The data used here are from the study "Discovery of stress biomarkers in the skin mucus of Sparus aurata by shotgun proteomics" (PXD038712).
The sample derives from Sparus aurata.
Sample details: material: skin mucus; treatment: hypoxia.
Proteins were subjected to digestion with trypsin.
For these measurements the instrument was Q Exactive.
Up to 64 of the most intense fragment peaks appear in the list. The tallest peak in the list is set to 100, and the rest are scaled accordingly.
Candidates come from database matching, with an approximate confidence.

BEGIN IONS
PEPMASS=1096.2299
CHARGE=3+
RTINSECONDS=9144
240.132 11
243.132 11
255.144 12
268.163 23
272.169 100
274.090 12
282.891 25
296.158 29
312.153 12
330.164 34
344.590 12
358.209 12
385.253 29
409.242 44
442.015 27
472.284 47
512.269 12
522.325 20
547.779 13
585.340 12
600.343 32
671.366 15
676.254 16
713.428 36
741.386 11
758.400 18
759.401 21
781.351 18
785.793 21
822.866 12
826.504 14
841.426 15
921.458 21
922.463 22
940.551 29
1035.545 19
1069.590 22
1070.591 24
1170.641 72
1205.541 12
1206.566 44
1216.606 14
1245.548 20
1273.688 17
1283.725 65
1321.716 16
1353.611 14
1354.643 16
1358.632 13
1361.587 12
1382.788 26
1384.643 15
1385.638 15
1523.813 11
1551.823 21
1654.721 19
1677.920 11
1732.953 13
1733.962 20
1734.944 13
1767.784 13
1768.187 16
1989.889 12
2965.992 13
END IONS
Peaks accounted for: y2 +PR (272.169), y3 +L (385.253), y4 +S (472.284), y5 +Q (600.343), y6 +L (713.428), y7 +L (826.504), y8 +N (940.551), y9 +E (1069.590), y10 +T (1170.641), y11 +L (1283.725), y12 +V (1382.788), b3 +LTD (330.164), y2-NH3 (255.144), b3-H2O (312.153), b8-H2O (841.426), y9 M+1 (1070.591)
Best match: LTDLTDSIGEC(cam)ENLTELVLTENLLQSLPR
Chance of being right: 0.90
Mods: carbamidomethylation on C11
Elemental formula: C140H236N36O52S
Monoisotopic mass: 3285.6650 Da
Share of listed intensity explained: 41%
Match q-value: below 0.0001
Source protein: Protein scribble homolog (SCRIB, A0A671XTK5)
Location: 285-313